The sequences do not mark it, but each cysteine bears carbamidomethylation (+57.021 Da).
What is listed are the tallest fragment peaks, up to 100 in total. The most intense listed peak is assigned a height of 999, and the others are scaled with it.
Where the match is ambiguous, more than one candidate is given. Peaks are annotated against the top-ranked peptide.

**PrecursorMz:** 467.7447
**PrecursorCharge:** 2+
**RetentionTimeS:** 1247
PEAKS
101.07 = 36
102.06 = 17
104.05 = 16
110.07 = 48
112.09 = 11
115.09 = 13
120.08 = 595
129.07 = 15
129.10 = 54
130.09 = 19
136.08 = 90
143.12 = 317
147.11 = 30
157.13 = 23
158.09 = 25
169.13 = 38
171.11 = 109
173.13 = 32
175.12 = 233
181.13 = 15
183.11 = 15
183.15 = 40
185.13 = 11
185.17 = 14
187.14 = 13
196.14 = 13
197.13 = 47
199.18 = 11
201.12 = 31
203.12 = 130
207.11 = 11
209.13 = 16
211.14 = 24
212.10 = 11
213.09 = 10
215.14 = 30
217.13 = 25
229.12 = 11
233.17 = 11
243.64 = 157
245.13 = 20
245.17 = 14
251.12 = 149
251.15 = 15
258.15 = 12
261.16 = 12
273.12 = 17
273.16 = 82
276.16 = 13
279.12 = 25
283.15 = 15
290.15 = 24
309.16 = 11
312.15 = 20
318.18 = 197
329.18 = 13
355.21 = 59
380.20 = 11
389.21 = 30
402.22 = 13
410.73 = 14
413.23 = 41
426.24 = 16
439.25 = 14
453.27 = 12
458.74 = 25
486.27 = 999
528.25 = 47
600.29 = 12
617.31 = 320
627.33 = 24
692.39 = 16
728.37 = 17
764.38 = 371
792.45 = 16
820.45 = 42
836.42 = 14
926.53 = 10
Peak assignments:
175.12 y1
290.15 y2
389.21 y3
486.27 y4
243.64 y4²⁺
617.31 y5
309.16 y5²⁺
764.38 y6
171.11 b2
318.18 b3
158.09 y1-NH3
273.12 y2-NH3
600.29 y5-NH3
143.12 a2
458.74 p-H2O²⁺
169.13 internal-PV-CO
197.13 internal-PV
233.17 internal-LF-CO
251.12 internal-FM-CO
261.16 internal-LF
279.12 internal-FM
104.05 Imm-M
112.09 Imm-R-NH3
120.08 Imm-F
Putative peptide: GLFMPVDR
Confidence: 0.99
PTMs: none
Formula: C42H67N11O11S
Mass error: +0.7 ppm
Share of listed intensity explained: 73%
Backbone bonds with an ion: 6 of 7
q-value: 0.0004
Protein: Phosphate transport regulator (VC_2441, Q9KPD1)
Observed mass: 933.475 Da
Residues the ladder does not order: G1-L2
Probably mixed in: PLLDSFTVDHTR (3+), giving b2 211.14, y3 413.23, y4 528.25, y5 627.33, y6 728.37

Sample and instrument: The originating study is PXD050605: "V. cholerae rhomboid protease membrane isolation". Organism: Vibrio cholerae O1 biovar El Tor str. N16961. Conditions of this sample: strain: N16961; material: membrane fraction; fraction: gel band 10. Peptides were produced with trypsin as the protease. The mass spectrometer used for acquisition was Orbitrap Fusion Lumos.